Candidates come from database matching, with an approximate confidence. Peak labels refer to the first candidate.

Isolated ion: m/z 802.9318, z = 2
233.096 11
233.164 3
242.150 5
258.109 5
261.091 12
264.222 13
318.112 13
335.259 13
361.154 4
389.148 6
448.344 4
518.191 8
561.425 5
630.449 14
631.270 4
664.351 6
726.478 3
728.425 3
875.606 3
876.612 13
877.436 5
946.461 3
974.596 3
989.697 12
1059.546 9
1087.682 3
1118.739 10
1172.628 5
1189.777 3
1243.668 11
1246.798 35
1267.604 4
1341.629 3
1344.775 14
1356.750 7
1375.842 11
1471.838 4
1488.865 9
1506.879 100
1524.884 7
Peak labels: y2 = 264.22; y3 = 335.26; y4 = 448.34; y5 = 561.43; y6 = 728.43; y8 = 974.60; y9 = 1087.68; y12 = 1344.78; b2 = 261.09; b3 = 318.11; b4 = 389.15; b5 = 518.19; b6 = 631.27; b8 = 877.44; b12 = 1341.63; y6-H3PO4 = 630.45; y8-H3PO4 = 876.61; y9-H3PO4 = 989.70; y10-H3PO4 = 1118.74; y11-H3PO4 = 1189.78; y12-H3PO4 = 1246.80; y13-H3PO4 = 1375.84; b9-H3PO4 = 946.46; b10-H3PO4 = 1059.55; b11-H3PO4 = 1172.63; b12-H3PO4 = 1243.67; b13-H3PO4 = 1356.75; a2 = 233.10; a4 = 361.15; int(EGA) = 258.11
Candidate sequences:
1. MEGAEINK[Label:2H(4)]S[Phospho]LLALK[Label:2H(4)] (99%)
Modified residues: a SILAC label on K8, phosphorylation on S9 and a SILAC label on K14; Elemental formula: C66H110[2H]8N17O24PS; Calculated monoisotopic mass: 1603.8496 Da; Explained intensity: 64%; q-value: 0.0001; From protein: Kinesin-like protein KIF2C (KIF2C, Q99661); Location: 511-524; Species: Homo sapiens; Neutral mass: 1603.849 Da; Order not fixed by the main ion series: M1-E2, N7-K8, L13-K14

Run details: The sample was sourced from Homo sapiens. Protein cleavage by trypsin. Data acquired on Q Exactive HF-X. Fragment peaks have been charge-reduced to 1+ wherever their charge could be determined.